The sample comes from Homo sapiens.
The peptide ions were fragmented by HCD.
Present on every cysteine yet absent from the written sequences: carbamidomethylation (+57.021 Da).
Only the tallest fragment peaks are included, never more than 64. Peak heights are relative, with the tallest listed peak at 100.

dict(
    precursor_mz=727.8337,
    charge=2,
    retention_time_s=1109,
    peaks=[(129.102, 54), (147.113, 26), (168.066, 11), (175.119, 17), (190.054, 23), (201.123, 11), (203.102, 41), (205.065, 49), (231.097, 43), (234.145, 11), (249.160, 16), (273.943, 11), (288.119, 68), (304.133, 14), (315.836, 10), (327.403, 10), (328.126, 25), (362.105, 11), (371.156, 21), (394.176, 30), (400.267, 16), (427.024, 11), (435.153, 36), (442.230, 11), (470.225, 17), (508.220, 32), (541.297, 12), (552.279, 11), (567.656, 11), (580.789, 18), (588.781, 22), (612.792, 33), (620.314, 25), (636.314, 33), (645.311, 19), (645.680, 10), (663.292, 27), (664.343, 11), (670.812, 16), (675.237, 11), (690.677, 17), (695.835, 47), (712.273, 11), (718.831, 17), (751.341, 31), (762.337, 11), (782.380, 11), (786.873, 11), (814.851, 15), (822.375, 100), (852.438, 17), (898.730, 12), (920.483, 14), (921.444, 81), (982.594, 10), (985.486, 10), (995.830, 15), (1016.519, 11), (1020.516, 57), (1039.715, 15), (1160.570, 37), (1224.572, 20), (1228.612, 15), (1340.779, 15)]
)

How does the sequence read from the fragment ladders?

The 2+ precursor ion, m/z 727.8337, has neutral mass 1453.653 Da.

y ladder as read from the C-terminus, with water plus a proton (19.018) as the base:
y1 147.113: +128.095 = K
y2 234.145: +87.032 = S
y3 394.176: +160.031 = C(+57.02)
y4 508.220: +114.044 = N
y5 636.314: +128.094 = K
y6 751.341: +115.027 = D
y7 822.375: +71.034 = A
y8 921.444: +99.069 = V
y9 1020.516: +99.072 = V
y11 1224.572: +204.056 = a gap that could be G + M(+15.99)
Difference between MH+ and the last y ion: 230.09 = a gap that could be E + T

b ions, from the N-terminus, starting at a proton (1.007):
b2 231.097: +230.090 = a gap that could be E + T, or M + V
b3 288.119: +57.022 = G
b4 435.153: +147.034 = M(+15.99)

Result: [230.090 Da]GM[Oxidation]VVADKNCSK, incomplete where a mass is shown.

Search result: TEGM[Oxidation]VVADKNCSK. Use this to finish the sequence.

- TE: calculated 230.090, observed 230.090
The whole peptide comes to 1453.654 Da, against 1453.653 measured.

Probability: 0.99
Peak annotations:
822.375  y7+
921.444  y8+
288.119  b3+
1020.516  y9+
129.102  y1-H2O+
205.065  GM[Oxidation] internal
695.835  parent-CH4SO++
231.097  b2+
203.102  a2+
1160.570  y11-CH4SO+
435.153  b4+
636.314  y5+
612.792  y11++
508.220  y4+
751.341  y6+
394.176  y3+
147.113  y1+
371.156  b4-CH4SO+
1224.572  y11+
580.789  y11-CH4SO++
470.225  b5-CH4SO+
718.831  parent-H2O++
304.133  GM[Oxidation]V internal
234.145  y2+